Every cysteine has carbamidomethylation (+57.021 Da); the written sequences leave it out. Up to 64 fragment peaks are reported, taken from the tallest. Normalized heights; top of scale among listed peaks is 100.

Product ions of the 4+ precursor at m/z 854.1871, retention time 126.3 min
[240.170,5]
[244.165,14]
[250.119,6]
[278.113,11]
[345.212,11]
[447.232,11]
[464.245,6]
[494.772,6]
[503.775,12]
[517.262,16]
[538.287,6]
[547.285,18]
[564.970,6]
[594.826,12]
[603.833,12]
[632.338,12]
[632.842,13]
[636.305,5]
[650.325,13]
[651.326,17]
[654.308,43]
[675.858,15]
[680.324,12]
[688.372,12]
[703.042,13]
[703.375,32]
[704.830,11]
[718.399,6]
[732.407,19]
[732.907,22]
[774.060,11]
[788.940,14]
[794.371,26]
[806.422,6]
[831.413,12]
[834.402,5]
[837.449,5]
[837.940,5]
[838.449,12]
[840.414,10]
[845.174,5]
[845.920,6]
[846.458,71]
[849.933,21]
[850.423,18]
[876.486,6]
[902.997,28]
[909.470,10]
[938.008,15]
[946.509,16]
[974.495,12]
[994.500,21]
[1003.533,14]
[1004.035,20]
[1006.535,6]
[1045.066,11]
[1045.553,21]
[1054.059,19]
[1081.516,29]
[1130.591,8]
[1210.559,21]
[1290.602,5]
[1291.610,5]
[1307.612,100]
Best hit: KRPSAEHSLSIGSLLDISNTPESSINYGDTPK
Estimated probability: 0.99
Chemical formula: C146H237N41O53
Theoretical neutral mass: 3412.7110 Da
Precursor error: +2.4 ppm
Bond coverage: 21 of 31
Source protein: Protein ECT2 (ECT2, Q9H8V3)
Measured neutral mass: 3412.719 Da
Interpreted peaks: {"1307.612": "y12", "846.458": "b16 2+", "654.308": "y12 2+", "703.375": "b20 3+ M+1", "1081.516": "y10", "902.997": "b17 2+", "794.371": "y7", "732.907": "b14 2+ M+1", "1045.553": "b20-NH3 2+", "849.933": "p-NH3 4+", "1210.559": "y11", "1004.035": "b19 2+ M+1", "1054.059": "b20 2+", "732.407": "b14 2+", "547.285": "b10 2+", "946.509": "b18 2+", "517.262": "y5", "675.858": "b13 2+", "938.008": "b18-NH3 2+", "244.165": "y2", "788.940": "b15 2+", "1003.533": "b19 2+", "703.042": "b20 3+", "632.842": "b12 2+ M+1", "680.324": "y6", "632.338": "b12 2+", "594.826": "b11-H2O 2+", "503.775": "b9 2+", "603.833": "b11 2+", "447.232": "b8 2+", "278.113": "internal NY", "345.212": "y3", "704.830": "y13 2+", "538.287": "b10-H2O 2+", "250.119": "internal NY-CO", "494.772": "b9-H2O 2+", "806.422": "b7", "1006.535": "b9", "837.940": "b16-NH3 2+", "837.449": "b16-H2O 2+"}

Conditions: The sample under study is from Homo sapiens. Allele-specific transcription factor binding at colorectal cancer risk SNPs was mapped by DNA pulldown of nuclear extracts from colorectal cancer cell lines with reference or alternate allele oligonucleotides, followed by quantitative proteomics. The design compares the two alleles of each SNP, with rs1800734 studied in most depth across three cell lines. Sample conditions: strain: LoVo. Cleavage enzyme: trypsin. The fragments were produced by HCD.